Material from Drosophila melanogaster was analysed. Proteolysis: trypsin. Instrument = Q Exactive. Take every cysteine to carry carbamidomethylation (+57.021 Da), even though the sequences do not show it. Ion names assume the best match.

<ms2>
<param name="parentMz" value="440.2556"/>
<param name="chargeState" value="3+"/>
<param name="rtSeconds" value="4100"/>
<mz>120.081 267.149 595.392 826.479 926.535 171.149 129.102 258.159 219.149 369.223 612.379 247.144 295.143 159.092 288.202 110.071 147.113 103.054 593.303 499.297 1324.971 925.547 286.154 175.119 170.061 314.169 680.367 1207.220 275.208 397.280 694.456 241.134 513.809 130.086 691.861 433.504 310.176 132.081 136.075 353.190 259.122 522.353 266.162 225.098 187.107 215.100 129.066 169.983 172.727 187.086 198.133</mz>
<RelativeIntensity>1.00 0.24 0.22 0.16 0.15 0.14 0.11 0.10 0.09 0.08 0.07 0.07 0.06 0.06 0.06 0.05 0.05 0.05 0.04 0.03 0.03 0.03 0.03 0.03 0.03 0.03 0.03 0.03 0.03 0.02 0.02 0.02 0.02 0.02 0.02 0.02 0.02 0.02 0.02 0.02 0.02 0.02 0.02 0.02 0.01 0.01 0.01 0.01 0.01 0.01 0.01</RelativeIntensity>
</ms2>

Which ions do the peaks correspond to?
147.113 [y1]; 275.208 [y2]; 499.297 [y4]; 612.379 [y5]; 826.479 [y7]; 925.547 [y8]; 295.143 [b2]; 129.102 [y1-H2O]; 130.086 [y1-NH3]; 267.149 [a2]; 187.107 [VD-CO internal]; 215.100 [VD internal]; 219.149 [FV-CO internal]; 225.098 [SH internal]; 247.144 [FV internal]; 266.162 [HK internal]; 314.169 [VVD internal]; 353.190 [SHK internal]; 110.071 [imm(H)]; 120.081 [imm(F)]

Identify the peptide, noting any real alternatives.
#1 FFVVDVLSHKK - confident, 99%